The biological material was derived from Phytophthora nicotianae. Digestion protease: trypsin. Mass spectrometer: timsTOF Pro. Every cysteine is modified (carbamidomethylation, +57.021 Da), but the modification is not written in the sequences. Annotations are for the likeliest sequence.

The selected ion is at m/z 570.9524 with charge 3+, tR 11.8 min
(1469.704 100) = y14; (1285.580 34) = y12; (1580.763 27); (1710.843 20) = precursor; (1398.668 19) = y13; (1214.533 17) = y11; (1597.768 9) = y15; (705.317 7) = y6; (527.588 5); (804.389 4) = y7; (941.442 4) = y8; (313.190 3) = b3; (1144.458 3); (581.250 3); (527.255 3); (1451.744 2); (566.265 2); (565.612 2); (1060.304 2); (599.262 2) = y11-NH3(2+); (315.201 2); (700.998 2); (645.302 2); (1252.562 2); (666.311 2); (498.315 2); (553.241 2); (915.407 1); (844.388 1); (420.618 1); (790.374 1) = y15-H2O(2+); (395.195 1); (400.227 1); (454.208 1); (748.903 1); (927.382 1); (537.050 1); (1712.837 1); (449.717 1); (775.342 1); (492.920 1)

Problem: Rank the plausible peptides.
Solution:
* LQAIASGEHVNATEDR, 99%

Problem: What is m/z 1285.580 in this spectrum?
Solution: m/z 1285.580, ion y12, the last 12 residues (ASGEHVNATEDR), charge 1+.